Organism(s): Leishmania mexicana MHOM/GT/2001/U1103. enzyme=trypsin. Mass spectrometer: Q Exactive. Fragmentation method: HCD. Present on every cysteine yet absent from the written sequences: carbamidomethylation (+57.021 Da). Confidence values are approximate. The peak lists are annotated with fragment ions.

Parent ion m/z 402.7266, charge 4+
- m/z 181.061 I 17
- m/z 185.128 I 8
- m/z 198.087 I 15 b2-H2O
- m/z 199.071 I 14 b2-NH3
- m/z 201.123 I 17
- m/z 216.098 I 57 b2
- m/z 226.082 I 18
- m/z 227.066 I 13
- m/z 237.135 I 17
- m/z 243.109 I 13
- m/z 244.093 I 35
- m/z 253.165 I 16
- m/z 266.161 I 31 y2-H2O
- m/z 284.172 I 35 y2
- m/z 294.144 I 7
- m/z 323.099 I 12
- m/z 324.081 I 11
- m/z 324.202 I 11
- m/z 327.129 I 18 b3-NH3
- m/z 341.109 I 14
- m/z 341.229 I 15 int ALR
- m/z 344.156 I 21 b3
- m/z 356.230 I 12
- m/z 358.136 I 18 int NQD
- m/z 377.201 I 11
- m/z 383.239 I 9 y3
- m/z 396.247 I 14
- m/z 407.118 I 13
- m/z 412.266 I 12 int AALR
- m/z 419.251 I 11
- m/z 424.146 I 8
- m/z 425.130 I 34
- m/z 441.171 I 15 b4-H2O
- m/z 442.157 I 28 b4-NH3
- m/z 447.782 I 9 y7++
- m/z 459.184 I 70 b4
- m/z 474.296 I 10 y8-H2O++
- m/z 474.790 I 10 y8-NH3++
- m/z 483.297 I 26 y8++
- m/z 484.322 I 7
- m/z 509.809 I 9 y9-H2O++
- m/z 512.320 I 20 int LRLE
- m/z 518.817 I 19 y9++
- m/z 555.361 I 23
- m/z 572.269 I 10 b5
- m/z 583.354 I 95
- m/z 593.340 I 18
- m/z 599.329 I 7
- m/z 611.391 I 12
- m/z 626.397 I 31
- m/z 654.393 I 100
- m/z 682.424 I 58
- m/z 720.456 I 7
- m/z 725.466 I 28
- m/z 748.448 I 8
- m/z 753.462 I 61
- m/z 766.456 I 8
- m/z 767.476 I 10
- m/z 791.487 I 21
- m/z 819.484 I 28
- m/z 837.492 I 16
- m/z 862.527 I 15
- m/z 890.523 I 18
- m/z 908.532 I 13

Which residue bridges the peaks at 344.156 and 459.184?
The residue mass of aspartate (D) is 115.027, which matches the gap of 115.028.

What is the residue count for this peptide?
The peptide has 14 residues.

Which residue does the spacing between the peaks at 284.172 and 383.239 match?
Gap: 99.067 | Match: valine (V) | Residue mass: 99.068

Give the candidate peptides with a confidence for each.
TNQDLAALRLEVHK (prob. 0.99)

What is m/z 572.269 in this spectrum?
The identity of the m/z 572.269 peak is b5: the first 5 residues (TNQDL), charge 1+.

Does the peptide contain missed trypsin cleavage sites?
1, C-terminal to R9.

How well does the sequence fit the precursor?
Theory gives m/z 402.7271; the error is then -1.1 ppm.

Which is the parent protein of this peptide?
Paraflagellar rod protein 1D (LMXM_08_29_1750, E9ALP8), residues 410 to 423; the same sequence is also encoded elsewhere (other genes: 1).